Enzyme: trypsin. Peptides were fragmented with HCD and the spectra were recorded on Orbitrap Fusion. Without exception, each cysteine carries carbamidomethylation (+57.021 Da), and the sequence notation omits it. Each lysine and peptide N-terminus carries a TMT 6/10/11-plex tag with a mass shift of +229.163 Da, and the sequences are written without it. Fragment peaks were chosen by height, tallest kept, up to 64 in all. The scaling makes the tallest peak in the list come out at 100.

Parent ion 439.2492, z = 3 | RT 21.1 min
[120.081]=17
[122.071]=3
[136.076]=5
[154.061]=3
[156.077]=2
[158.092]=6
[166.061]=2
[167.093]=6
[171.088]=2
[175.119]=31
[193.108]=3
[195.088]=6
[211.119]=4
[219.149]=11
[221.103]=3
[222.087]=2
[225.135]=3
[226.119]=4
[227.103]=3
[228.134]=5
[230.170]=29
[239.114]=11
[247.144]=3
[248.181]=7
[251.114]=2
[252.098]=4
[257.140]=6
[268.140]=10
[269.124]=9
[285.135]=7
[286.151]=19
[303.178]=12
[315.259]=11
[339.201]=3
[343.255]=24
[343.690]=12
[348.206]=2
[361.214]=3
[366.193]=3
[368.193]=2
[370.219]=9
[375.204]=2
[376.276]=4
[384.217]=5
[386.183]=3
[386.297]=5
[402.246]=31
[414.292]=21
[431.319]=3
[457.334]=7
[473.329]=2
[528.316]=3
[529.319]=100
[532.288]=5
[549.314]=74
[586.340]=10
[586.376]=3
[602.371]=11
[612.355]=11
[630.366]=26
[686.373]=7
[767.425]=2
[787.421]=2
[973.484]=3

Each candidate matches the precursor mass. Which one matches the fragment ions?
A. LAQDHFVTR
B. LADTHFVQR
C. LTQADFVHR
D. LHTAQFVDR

LADTHFVQR, labeled B. Matching b and y ions: 4 for A, 14 for B, 3 for C and 4 for D.

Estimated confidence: 0.99
Fragment ions: 529.319: b3 | 549.314: y4 | 402.246: y3 | 175.119: y1 | 230.170: cleaved tag | 630.366: b4 | 343.255: b1 | 414.292: b2 | 286.151: y2-NH3 | 120.081: imm(F) | 303.178: y2 | 343.690: y5++ | 219.149: int FV-CO | 239.114: int TH | 315.259: a1 | 602.371: a4 | 612.355: b4-H2O | 686.373: y5 | 285.135: int HF | 257.140: int HF-CO | 158.092: y1-NH3 | 384.217: b5++ | 386.297: a2 | 532.288: y4-NH3 | 228.134: int VQ | 211.119: int TH-CO | 386.183: int THF | 247.144: int FV | 973.484: y8 | 221.103: int TH-H2O | 787.421: y6 | 767.425: b5 | 375.204: int FVQ